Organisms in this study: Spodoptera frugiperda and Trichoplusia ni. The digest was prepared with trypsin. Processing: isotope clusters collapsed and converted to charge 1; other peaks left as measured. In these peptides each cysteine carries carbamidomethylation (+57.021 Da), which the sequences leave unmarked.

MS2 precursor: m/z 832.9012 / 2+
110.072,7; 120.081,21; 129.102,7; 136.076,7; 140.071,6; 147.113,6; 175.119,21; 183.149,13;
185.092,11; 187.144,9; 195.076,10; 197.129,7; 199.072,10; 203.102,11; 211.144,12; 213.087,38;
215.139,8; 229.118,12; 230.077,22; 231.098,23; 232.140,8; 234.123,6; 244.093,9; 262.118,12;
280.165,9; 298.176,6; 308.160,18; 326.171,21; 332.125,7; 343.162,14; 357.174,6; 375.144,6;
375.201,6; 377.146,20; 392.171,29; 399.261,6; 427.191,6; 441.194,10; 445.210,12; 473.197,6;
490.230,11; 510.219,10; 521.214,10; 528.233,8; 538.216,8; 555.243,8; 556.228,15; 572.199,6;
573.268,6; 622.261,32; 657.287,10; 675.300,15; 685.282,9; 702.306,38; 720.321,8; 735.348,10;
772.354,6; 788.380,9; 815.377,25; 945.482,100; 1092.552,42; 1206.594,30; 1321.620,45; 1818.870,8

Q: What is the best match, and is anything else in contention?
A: ETIN[+0.9840]NFLPITECGR (almost certain, 99%)

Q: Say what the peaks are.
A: 175.12 (y1+) | 232.14 (y2+) | 392.17 (y3+) | 521.21 (y4+) | 622.26 (y5+) | 735.35 (y6+) | 945.48 (y8+) | 1092.55 (y9+) | 1206.59 (y10+) | 1321.62 (y11+) | 231.10 (b2+) | 720.32 (b6+) | 375.14 (y3-NH3+) | 213.09 (b2-H2O+) | 326.17 (b3-H2O+) | 441.19 (b4-H2O+) | 555.24 (b5-H2O+) | 556.23 (b5-NH3+) | 702.31 (b6-H2O+) | 203.10 (a2+) | 183.15 (int. LP-CO) | 187.14 (int. TI-CO) | 197.13 (int. TI-H2O) | 211.14 (int. LP) | 215.14 (int. TI) | 229.12 (int. IN[+0.9840]) | 230.08 (int. N[+0.9840]N) | 234.12 (int. NF-CO) | 262.12 (int. NF) | 343.16 (int. IN[+0.9840]N) | 375.20 (int. NFL) | 377.15 (int. N[+0.9840]NF) | 490.23 (int. IN[+0.9840]NF) | 120.08 (imm F)

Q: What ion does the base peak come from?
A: The ion at m/z 945.482 is y8+, corresponding to the last 8 residues (LPITECGR), charge 1+.

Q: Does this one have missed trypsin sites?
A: No missed sites.

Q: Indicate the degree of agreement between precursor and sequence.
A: Against the calculated m/z of 832.9011, the error is +0.2 ppm.

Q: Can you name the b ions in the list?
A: b2 and b6.